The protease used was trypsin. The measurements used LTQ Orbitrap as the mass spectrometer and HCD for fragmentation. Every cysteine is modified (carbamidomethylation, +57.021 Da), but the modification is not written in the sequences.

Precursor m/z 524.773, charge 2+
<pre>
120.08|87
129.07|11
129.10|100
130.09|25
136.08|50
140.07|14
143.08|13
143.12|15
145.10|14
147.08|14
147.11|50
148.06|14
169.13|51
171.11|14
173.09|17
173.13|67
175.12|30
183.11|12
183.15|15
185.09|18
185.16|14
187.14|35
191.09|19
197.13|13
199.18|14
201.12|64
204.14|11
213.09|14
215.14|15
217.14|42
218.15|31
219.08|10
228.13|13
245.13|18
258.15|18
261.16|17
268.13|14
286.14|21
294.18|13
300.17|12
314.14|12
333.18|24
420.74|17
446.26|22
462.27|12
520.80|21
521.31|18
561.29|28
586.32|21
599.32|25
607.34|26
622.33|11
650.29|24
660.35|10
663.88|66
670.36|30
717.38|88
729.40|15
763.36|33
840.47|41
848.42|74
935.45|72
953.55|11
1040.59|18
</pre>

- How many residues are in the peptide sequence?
  Length: 10 residues.

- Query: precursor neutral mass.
  Multiplying (m/z − 1.00728) by 2 gives a neutral mass of 1047.531 Da.

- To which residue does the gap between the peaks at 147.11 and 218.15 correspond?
  Between the peaks lies a gap of 71.04, matching alanine (A), for which the residue mass is 71.04.

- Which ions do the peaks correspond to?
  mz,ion
129.10,y1-18
717.38,y7
848.42,y8
935.45,y9
173.13,a2
201.12,b2
147.11,y1
218.15,y2
561.29,y5
130.09,y1-17
333.18,y3
446.26,y4
183.11,b2-18

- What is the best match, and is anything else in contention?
  LSMGVDLDAK 0.99

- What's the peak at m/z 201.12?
  m/z 201.12 = b2; the first 2 residues (LS), charge 1+.

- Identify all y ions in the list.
  y1, y2, y3, y4, y5, y7, y8 and y9.

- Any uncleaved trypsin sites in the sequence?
  The peptide contains none.